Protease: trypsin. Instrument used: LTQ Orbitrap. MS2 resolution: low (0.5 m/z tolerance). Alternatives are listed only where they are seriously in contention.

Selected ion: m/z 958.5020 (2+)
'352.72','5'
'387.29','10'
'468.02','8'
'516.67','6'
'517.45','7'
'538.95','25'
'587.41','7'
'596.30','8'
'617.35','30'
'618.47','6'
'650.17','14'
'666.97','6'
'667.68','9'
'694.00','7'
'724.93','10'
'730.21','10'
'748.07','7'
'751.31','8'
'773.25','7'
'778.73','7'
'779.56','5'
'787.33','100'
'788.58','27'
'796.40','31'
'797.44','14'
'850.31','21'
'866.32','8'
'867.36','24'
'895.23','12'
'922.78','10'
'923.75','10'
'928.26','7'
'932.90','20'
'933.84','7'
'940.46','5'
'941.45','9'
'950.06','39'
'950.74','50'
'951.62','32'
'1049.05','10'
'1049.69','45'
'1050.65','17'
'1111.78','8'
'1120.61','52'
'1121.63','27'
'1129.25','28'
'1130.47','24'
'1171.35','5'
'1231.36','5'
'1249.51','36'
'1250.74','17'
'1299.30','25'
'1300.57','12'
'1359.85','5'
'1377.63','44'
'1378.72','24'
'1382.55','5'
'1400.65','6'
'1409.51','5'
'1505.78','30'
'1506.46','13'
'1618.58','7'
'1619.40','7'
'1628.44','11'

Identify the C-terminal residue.
That is arginine (R).

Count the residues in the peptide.
Residues: 17.

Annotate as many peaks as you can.
y3 = 387.29 | y5 = 617.35 | y6 = 730.21 | y7 = 787.33 | y8 = 950.74 | y9 = 1049.69 | y10 = 1120.61 | y11 = 1249.51 | y12 = 1377.63 | y13 = 1505.78 | y16++ = 922.78 | b5 = 538.95 | b7 = 796.40 | b8 = 867.36 | b10 = 1129.25 | b13 = 1400.65 | b6-NH3 = 650.17 | b8-NH3 = 850.31 | b13-H2O = 1382.55 | y5 iso1 = 618.47 | b7 iso1 = 797.44 | y8 iso1 = 951.62 | y9 iso1 = 1050.65 | y10 iso1 = 1121.63 | y12 iso1 = 1378.72

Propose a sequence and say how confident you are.
#1 APELQQEAVYGLTEVLR, 99%